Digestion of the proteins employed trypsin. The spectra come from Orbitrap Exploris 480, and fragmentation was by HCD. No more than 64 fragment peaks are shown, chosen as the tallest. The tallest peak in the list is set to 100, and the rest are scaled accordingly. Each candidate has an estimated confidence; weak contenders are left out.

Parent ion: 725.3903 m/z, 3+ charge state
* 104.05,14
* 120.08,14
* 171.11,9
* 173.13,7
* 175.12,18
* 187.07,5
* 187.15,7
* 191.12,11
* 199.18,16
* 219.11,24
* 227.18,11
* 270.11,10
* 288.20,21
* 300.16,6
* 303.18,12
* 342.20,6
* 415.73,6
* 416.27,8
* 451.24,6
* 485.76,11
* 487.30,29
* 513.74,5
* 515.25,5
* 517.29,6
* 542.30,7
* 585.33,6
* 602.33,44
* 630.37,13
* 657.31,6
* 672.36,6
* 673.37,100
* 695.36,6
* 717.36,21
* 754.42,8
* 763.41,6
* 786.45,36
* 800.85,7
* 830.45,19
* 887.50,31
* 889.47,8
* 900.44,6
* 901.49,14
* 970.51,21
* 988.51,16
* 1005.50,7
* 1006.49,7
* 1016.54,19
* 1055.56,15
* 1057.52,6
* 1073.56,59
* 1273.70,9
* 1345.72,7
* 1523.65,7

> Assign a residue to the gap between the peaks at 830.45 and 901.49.
Subtraction gives 71.04, which matches the residue mass of alanine (A) (71.04).

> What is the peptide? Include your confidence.
FALGGAEALASIGETLADALQR 0.99

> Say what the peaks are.
120.08  immonium F
171.11  internal LG
175.12  y1
187.07  internal GE
191.12  a2
219.11  b2
300.16  internal IGE
303.18  y2
416.27  y3
487.30  y4
517.29  b6
602.33  y5
673.37  y6
717.36  b8
786.45  y7
830.45  b9
887.50  y8
901.49  b10
970.51  b11-18
988.51  b11
1016.54  y9
1055.56  y10-18
1073.56  y10
1273.70  y12

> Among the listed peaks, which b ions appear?
b2, b6, b8, b9, b10 and b11.

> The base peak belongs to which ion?
m/z 673.37 is assigned as y6, that is, the last 6 residues (ADALQR), charge 1+.

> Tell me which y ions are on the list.
y1, y2, y3, y4, y5, y6, y7, y8, y9, y10 and y12.

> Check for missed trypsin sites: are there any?
None.